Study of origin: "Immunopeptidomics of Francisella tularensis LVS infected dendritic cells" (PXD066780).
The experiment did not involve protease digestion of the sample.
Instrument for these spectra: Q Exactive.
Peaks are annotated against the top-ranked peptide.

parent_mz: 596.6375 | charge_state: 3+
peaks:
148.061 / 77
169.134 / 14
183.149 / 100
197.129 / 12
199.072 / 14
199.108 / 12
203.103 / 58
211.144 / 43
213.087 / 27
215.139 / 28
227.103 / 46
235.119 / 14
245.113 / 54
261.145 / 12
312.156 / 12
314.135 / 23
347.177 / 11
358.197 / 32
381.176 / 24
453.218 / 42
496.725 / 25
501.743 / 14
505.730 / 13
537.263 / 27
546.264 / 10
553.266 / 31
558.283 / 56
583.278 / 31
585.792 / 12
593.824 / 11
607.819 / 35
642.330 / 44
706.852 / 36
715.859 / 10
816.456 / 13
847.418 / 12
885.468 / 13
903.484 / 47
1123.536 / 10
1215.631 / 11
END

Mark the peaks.
y1 +E 148.061; y2 +I 261.145; y3 +P 358.197; b2 +LP 211.144; b7 816.456; b8 +S 903.484; b10²⁺ +PD 558.283; b11²⁺ +V 607.819; b13²⁺ +SE 715.859; b8-H2O 885.468; b12-H2O²⁺ 642.330; b13-H2O²⁺ 706.852; a2 183.149; int(EP-CO) 199.108; int(PD) 213.087; int(EP) 227.103; int(PH) 235.119; int(PDV) 312.156; int(SEP) 314.135

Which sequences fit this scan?
LPHFLHASPDVSEPIE 0.99

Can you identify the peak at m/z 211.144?
The peak at m/z 211.144 is assigned to b2, which represents the first 2 residues (LP), charge 1+.

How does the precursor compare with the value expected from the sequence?
m/z calculated: 596.6369. Resulting error: +0.9 ppm.

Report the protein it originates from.
Platelet glycoprotein 4 (Cd36, Q08857, Mus musculus), residues 343 to 358.